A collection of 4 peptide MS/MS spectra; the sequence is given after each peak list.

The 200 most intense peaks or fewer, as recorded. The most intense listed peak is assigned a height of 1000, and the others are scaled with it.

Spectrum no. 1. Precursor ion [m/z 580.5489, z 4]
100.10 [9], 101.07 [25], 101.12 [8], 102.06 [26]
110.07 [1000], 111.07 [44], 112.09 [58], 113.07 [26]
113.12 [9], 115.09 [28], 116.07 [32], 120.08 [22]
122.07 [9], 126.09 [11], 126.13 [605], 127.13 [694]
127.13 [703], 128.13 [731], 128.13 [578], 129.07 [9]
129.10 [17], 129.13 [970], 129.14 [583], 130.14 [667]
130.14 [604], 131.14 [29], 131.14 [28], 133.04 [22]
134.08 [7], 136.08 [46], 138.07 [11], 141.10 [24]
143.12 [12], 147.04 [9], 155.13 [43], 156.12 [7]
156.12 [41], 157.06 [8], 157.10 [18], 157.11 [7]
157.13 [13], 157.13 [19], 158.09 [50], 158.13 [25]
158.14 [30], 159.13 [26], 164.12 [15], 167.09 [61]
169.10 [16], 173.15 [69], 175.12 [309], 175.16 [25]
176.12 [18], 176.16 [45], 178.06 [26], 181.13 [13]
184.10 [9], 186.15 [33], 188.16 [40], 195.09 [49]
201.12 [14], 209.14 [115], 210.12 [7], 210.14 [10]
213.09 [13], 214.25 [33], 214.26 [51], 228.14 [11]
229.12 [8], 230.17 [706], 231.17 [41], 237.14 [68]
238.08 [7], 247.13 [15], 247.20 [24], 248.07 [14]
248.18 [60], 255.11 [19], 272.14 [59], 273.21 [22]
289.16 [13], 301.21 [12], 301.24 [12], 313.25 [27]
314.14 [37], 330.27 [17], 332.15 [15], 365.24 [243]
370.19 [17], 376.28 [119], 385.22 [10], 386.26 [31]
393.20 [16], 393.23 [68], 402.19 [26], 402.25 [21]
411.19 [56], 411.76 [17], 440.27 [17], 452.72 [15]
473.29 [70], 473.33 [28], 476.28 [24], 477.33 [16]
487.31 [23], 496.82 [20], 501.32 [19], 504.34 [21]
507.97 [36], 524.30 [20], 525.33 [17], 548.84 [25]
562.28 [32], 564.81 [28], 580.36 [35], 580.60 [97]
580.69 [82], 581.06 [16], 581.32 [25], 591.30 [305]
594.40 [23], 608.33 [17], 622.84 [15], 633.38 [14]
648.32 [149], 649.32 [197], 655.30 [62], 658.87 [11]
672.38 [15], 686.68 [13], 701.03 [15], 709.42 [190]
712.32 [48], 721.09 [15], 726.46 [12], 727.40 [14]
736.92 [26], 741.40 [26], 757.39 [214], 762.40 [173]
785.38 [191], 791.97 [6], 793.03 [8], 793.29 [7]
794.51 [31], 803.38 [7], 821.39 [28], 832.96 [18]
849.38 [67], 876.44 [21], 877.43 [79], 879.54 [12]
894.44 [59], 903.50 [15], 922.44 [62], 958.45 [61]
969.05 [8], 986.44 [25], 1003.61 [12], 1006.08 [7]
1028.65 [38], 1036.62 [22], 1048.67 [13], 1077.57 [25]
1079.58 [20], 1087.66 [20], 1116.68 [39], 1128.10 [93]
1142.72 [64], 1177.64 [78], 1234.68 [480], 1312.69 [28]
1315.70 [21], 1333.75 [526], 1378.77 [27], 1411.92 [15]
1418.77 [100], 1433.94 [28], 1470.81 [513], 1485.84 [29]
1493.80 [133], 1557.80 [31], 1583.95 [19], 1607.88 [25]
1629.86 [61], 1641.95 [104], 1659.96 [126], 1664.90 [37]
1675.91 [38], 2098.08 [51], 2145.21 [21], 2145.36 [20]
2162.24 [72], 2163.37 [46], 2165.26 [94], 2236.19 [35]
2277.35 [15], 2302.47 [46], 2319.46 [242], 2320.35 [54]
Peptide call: [TMT6plex]-YM[Oxidation]DGHHVK[TMT6plex]DISC[Carbamidomethyl]LNR, 99%
Formula: C93[13C]8H161N27[15N]2O29S2 | Bond coverage: 13 of 14 | Protein match: Mitochondrial import inner membrane translocase subunit TIM50 (TIMM50, Q3ZCQ8) | Precursor neutral mass: 2318.166 Da
Interpreted peaks: 110.07 = imm H | 129.13 = reporter ion | 128.13 = reporter ion | 230.17 = tag ion | 127.13 = reporter ion | 127.13 = reporter ion | 130.14 = reporter ion | 126.13 = reporter ion | 130.14 = reporter ion | 129.14 = reporter ion | 128.13 = reporter ion | 1333.75 = y9 | 1470.81 = y10 | 1234.68 = y8 | 175.12 = y1 | 591.30 = b3-CH4SO | 365.24 = a1 | 649.32 = y5 | 785.38 = b5-CH4SO | 709.42 = internal HVK[TMT6plex]D | 762.40 = y6 | 648.32 = b4-CH4SO | 1493.80 = b9-CH4SO | 209.14 = internal HV-CO | 877.43 = y7 | 473.29 = internal K[TMT6plex]D | 393.23 = b1 | 237.14 = internal HV | 849.38 = b5 | 655.30 = b3 | 922.44 = b6-CH4SO | 167.09 = internal GH-CO | 958.45 = a6 | 272.14 = y2-NH3 | 112.09 = imm R-NH3 | 158.09 = y1-NH3 | 195.09 = internal GH | 712.32 = b4 | 136.08 = imm Y | 111.07 = imm H M+1 | 231.17 = tag ion M+1 | 1664.90 = y12 | 562.28 = y4 | 1557.80 = b9 | 131.14 = reporter ion | 131.14 = reporter ion | 1378.77 = b8-CH4SO | 986.44 = b6 | 1607.88 = y11 | 476.28 = b2-CH4SO | 594.40 = internal HVK[TMT6plex] | 133.04 = imm C(cam) | 402.25 = y3 | 832.96 = y12²⁺ | 176.12 = y1 M+1 | 332.15 = internal GHH | 201.12 = internal IS | 727.40 = y10-NH3²⁺ | 248.07 = internal SC[Carbamidomethyl] | 289.16 = y2 | 228.14 = internal LN | 658.87 = y9-NH3²⁺ | 210.14 = internal HV-CO M+1 | 385.22 = y3-NH3 | 229.12 = internal DI | 157.11 = y1-H2O

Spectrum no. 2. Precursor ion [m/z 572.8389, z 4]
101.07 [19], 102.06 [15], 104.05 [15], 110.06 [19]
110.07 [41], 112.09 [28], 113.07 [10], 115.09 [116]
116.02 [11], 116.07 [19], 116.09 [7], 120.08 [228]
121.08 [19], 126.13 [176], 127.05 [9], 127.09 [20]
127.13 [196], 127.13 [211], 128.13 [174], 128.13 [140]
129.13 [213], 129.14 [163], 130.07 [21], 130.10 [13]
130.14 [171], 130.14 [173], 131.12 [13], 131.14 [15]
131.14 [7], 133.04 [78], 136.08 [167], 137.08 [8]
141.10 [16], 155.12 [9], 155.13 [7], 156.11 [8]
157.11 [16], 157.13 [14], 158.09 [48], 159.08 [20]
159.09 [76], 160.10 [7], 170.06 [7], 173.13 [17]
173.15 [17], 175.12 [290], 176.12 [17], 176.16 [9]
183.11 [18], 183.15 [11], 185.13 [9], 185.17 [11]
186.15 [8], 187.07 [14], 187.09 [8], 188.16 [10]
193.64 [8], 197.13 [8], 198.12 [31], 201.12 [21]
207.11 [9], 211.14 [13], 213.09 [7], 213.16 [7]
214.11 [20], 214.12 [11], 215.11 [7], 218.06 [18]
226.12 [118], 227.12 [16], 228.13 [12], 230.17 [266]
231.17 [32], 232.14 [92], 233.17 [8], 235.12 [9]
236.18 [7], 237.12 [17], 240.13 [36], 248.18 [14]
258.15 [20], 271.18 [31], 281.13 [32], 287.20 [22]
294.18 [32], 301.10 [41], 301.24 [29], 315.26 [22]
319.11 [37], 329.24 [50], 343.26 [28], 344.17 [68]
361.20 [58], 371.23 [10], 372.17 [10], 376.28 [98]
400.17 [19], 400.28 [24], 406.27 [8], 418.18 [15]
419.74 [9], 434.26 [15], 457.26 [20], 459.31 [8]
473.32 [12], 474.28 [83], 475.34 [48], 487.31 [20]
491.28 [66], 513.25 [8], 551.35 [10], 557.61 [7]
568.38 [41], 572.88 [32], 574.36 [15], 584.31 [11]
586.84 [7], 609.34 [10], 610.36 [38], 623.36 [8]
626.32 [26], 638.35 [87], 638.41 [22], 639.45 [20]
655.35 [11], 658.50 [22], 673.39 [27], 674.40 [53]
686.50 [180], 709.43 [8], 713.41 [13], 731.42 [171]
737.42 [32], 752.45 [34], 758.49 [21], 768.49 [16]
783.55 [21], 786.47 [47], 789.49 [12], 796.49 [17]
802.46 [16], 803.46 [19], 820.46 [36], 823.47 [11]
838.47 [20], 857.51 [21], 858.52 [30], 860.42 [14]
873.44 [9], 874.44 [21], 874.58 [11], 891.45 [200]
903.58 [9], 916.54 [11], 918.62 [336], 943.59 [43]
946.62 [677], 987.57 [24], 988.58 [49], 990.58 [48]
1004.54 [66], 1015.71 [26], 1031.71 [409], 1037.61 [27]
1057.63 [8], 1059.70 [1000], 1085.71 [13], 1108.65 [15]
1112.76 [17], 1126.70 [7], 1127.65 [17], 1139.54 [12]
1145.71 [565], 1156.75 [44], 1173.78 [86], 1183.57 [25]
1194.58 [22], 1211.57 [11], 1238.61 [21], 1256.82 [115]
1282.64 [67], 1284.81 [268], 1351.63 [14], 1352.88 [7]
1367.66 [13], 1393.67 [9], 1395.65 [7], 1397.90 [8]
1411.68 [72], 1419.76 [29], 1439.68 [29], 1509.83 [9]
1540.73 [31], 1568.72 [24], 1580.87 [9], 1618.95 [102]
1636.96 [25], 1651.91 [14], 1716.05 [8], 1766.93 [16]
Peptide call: [TMT6plex]-VK[TMT6plex]PYLPQIC[Carbamidomethyl]GTVLWR, 99%
Formula: C102[13C]8H176N24[15N]2O24S | Bond coverage: 13 of 14 | Protein match: Splicing factor 3B subunit 1 (SF3B1, O75533) | Precursor neutral mass: 2287.326 Da
Interpreted peaks: 1059.70 = b5 | 946.62 = b4 | 1031.71 = a5 | 918.62 = a4 | 175.12 = y1 | 1284.81 = b7 | 230.17 = tag ion | 129.13 = reporter ion | 127.13 = reporter ion | 891.45 = y7 | 127.13 = reporter ion | 686.50 = b2 | 126.13 = reporter ion | 128.13 = reporter ion | 130.14 = reporter ion | 130.14 = reporter ion | 731.42 = y6 | 136.08 = imm Y | 129.14 = reporter ion | 128.13 = reporter ion | 226.12 = internal PQ | 1256.82 = a7 | 474.28 = y3 | 133.04 = imm C(cam) | 159.09 = imm W | 344.17 = y2-NH3 | 1004.54 = y8 | 361.20 = y2 | 674.40 = y5 | 329.24 = b1 | 158.09 = y1-NH3 | 1156.75 = b6 | 301.10 = internal C[Carbamidomethyl]GT-H2O | 319.11 = internal C[Carbamidomethyl]GT | 240.13 = internal GTV-H2O | 231.17 = tag ion M+1 | 198.12 = internal PQ-CO | 301.24 = a1 | 112.09 = imm R-NH3 | 658.50 = a2 | 201.12 = internal TV | 783.55 = b3 | 258.15 = internal GTV | 159.08 = internal GT | 457.26 = y3-NH3 | 101.07 = imm Q | 183.11 = internal TV-H2O | 218.06 = internal C[Carbamidomethyl]G | 176.12 = y1 M+1 | 173.13 = internal TV-CO | 157.11 = y1-H2O | 227.12 = internal PQ M+1 | 131.14 = reporter ion | 418.18 = internal C[Carbamidomethyl]GTV | 713.41 = y6-H2O | 211.14 = internal LP | 185.17 = internal VL-CO | 183.15 = internal LP-CO | 371.23 = internal GTVL | 873.44 = y7-H2O | 137.08 = imm Y M+1 | 1057.63 = b14²⁺ | 1397.90 = b8 | 131.14 = reporter ion | 160.10 = imm W M+1 | 213.16 = internal VL

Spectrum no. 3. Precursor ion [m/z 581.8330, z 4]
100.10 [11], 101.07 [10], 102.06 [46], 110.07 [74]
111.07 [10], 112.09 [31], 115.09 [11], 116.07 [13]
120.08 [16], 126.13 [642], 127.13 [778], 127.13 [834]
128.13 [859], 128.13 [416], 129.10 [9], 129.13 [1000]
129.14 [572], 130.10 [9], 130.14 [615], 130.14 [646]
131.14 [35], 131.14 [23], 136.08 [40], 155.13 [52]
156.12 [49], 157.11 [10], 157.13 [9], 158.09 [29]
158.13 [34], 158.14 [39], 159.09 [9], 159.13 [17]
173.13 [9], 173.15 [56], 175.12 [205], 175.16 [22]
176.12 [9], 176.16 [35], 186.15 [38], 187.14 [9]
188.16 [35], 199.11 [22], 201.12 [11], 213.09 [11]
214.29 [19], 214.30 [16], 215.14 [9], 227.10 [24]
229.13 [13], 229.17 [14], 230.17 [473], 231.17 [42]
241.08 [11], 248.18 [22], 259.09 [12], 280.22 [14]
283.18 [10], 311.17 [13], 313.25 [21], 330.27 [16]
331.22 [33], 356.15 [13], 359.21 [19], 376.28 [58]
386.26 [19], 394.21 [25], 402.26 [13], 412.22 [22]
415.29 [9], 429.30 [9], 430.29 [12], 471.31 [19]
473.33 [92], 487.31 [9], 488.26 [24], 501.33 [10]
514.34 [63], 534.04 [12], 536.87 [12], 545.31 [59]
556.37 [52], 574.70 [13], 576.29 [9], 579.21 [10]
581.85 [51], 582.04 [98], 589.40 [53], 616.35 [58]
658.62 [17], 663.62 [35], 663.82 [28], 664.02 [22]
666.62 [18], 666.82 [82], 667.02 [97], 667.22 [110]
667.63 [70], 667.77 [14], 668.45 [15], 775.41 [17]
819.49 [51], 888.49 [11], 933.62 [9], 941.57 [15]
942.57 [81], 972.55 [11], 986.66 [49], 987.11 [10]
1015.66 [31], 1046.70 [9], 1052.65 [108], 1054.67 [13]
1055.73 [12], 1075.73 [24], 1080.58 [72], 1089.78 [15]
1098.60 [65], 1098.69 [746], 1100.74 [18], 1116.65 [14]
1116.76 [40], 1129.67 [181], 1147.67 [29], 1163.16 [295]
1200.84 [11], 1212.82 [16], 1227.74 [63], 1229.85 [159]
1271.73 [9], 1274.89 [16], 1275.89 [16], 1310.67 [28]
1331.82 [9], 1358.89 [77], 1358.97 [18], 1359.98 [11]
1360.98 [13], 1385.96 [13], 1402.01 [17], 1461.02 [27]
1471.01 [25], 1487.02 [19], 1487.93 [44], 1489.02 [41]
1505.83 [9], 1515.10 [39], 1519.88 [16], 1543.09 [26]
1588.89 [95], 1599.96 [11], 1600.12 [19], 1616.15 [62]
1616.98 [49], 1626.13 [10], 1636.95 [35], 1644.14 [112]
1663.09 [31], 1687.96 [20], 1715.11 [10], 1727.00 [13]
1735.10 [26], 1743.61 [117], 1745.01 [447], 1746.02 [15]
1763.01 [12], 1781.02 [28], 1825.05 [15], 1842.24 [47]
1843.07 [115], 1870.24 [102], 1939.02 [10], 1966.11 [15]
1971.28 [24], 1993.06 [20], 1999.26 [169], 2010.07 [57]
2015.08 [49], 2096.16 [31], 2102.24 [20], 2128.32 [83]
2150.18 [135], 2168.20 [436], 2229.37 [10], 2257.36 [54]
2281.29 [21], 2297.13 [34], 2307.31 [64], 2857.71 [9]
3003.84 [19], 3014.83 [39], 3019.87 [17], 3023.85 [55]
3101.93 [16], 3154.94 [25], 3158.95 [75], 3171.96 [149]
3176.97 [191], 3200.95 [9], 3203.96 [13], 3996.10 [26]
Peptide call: [TMT6plex]-EESISLMK[TMT6plex]ETEGK[TMT6plex]R, 90%
Formula: C91[13C]12H177N22[15N]3O32S | Bond coverage: 8 of 13 | Protein match: Structural maintenance of chromosomes protein 3 (SMC3, Q9UQE7) | Precursor neutral mass: 2323.303 Da
Interpreted peaks: 129.13 = reporter ion | 128.13 = reporter ion | 127.13 = reporter ion | 127.13 = reporter ion | 130.14 = reporter ion | 126.13 = reporter ion | 130.14 = reporter ion | 129.14 = reporter ion | 230.17 = tag ion | 128.13 = reporter ion | 175.12 = y1 | 589.40 = y3 | 819.49 = y5 | 102.06 = imm E | 231.17 = tag ion M+1 | 1636.95 = y10 | 131.14 = reporter ion | 331.22 = a1 | 112.09 = imm R-NH3 | 158.09 = y1-NH3 | 488.26 = b2 | 131.14 = reporter ion | 359.21 = b1 | 775.41 = b5 | 1966.11 = y13 | 888.49 = b6 | 157.11 = y1-H2O | 1505.83 = b9 | 176.12 = y1 M+1

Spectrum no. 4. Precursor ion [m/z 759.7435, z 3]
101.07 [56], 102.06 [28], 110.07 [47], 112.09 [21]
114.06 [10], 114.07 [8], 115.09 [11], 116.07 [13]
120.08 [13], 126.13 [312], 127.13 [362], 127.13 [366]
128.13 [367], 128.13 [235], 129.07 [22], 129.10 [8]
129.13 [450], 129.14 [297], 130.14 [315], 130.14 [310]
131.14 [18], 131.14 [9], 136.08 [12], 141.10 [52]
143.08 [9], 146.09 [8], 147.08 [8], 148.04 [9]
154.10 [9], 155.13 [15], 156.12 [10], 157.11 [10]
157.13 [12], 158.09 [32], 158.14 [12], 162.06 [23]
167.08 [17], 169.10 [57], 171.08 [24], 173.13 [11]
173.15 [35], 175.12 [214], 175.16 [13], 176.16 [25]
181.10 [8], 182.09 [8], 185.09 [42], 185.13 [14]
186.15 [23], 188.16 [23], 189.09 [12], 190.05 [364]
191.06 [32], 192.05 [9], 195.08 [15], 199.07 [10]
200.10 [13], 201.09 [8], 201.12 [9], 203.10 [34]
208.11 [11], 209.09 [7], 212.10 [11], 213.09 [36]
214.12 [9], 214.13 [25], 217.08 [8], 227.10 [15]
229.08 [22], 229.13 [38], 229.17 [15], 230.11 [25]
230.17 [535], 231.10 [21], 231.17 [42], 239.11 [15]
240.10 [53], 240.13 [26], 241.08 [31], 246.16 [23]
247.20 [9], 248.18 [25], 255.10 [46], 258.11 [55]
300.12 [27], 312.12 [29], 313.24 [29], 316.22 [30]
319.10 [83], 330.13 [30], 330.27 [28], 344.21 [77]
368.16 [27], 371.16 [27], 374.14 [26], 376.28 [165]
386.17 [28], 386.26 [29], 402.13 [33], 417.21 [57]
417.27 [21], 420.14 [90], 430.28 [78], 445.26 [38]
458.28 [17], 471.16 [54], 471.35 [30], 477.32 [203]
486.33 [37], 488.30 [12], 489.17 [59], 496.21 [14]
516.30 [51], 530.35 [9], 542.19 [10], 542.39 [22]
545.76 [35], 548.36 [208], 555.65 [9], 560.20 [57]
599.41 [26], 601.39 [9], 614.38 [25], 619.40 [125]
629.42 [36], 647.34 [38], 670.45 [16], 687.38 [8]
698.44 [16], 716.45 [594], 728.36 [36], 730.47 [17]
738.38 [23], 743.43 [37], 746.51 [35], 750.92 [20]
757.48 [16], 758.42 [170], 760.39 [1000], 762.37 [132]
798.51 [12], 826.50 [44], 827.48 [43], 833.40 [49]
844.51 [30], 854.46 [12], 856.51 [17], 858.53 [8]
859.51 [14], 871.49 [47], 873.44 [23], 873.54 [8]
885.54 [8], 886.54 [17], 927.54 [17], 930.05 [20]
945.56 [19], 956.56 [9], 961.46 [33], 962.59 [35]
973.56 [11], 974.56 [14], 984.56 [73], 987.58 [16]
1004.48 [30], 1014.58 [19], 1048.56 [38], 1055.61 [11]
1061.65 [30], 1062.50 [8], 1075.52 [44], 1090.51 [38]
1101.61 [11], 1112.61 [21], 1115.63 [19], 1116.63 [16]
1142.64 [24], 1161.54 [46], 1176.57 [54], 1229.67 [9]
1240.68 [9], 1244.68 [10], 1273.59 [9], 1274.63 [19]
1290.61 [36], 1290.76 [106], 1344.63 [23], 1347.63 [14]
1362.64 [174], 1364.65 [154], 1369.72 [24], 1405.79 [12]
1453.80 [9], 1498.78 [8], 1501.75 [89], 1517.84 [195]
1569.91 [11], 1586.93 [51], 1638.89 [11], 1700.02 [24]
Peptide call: [Acetyl]-M[Oxidation]ETSALK[TMT6plex]QQEQPAATK[TMT6plex], 99%
Formula: C91[13C]8H167N23[15N]2O33S | Bond coverage: 14 of 15 | Protein match: Replication factor C subunit 5 (RFC5, P40937) | Precursor neutral mass: 2276.209 Da
Interpreted peaks: 716.45 = y5 | 230.17 = tag ion | 129.13 = reporter ion | 128.13 = reporter ion | 127.13 = reporter ion | 190.05 = b1 | 127.13 = reporter ion | 130.14 = reporter ion | 126.13 = reporter ion | 130.14 = reporter ion | 129.14 = reporter ion | 128.13 = reporter ion | 548.36 = y3 | 477.32 = y2 | 376.28 = y1 | 619.40 = y4 | 420.14 = b3 | 319.10 = b2 | 984.56 = b7-CH4SO | 489.17 = b4-H2O | 560.20 = b5-H2O | 101.07 = imm Q | 1586.93 = y10 | 255.10 = b2-CH4SO | 826.50 = y6-H2O | 827.48 = y6-NH3 | 231.17 = tag ion M+1 | 1048.56 = b7 | 743.43 = internal K[TMT6plex]QQE | 629.42 = internal SALK[TMT6plex] | 402.13 = b3-H2O | 191.06 = b1 M+1 | 844.51 = y6 | 102.06 = imm E | 386.17 = internal QQE | 368.16 = internal QQE-H2O | 240.13 = internal PAA | 599.41 = internal LK[TMT6plex]Q | 614.38 = internal K[TMT6plex]QQ | 1700.02 = y11 | 1369.72 = b10-CH4SO | 162.06 = a1 | 542.39 = internal ALK[TMT6plex] | 1112.61 = b8-CH4SO | 131.14 = reporter ion | 670.45 = internal ALK[TMT6plex]Q | 698.44 = y5-H2O | 1569.91 = y10-NH3 | 973.56 = y7 | 1101.61 = y8 | 601.39 = y4-H2O | 1240.68 = b9-CH4SO | 530.35 = y3-H2O | 1229.67 = y9 | 131.14 = reporter ion

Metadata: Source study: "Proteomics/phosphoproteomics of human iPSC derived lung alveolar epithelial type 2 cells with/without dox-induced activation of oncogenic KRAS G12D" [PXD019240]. Sample: Homo sapiens. Protein cleavage by trypsin. Acquired on Q Exactive HF-X. Peaks come from MaxQuant's processed lists, in which most multiply charged fragments are given as 1+.